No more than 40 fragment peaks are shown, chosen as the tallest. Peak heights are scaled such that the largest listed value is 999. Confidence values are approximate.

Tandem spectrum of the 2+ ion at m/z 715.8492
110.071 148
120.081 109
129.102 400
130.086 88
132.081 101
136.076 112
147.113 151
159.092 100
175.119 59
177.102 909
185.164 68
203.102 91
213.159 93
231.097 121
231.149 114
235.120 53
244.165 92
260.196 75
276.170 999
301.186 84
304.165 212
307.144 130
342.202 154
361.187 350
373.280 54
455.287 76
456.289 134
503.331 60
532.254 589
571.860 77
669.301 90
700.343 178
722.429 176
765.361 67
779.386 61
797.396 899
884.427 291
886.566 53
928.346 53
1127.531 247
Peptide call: [Carbamidomethyl]-FVGWSPPAPQC[Carbamidomethyl]K
Probability: 75%
Alternatives: something unlisted (confidence 25%)
Observed mass: 1429.684 Da
Matched peaks: {"120.081": "imm(F)", "129.102": "y1-H2O", "130.086": "y1-NH3", "147.113": "y1", "159.092": "imm(W)", "177.102": "a1", "276.170": "a2", "304.165": "b2", "307.144": "y2", "361.187": "b3", "532.254": "y4", "700.343": "y6", "797.396": "y7", "884.427": "y8", "1127.531": "y10"}

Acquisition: Enzyme: trypsin.